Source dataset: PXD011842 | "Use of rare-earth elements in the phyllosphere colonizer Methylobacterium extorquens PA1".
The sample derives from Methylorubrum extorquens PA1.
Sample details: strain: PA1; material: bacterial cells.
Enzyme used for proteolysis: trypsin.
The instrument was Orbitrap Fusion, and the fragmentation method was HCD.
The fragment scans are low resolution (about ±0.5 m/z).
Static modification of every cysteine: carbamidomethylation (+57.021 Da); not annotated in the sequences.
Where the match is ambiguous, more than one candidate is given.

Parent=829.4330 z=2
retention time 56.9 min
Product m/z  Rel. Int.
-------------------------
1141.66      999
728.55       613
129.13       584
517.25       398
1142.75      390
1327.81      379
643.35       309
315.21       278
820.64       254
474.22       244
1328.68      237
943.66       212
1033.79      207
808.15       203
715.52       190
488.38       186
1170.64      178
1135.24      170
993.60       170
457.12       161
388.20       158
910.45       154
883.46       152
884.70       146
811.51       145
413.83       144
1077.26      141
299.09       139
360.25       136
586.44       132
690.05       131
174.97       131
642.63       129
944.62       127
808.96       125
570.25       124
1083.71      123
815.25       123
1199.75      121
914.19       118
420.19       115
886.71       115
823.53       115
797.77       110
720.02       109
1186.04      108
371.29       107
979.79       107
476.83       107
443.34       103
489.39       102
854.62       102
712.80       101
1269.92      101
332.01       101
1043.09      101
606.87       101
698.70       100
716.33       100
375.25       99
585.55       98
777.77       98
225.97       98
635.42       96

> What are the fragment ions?
360.25 y3+ +ANR
586.44 y5+ +LI
1141.66 y10+
1327.81 y12+ +GE
728.55 y13++ +K
388.20 b4+
517.25 b5+ +E
371.29 b4-NH3+
811.51 b8-NH3+
715.52 y6+ or b7+
943.66 y8+ or b9+
820.64 p-H2O++
1142.75 y10+ 13C
1328.68 y12+ 13C

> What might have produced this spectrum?
AMKGEPTIDELIANR
Probability: 99%

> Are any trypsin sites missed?
Missed cleavages: 1; C-terminal to K3.

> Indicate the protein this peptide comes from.
Formaldehyde activating enzyme homolog (fae, A0A2N9AUZ8), residues 154 to 168.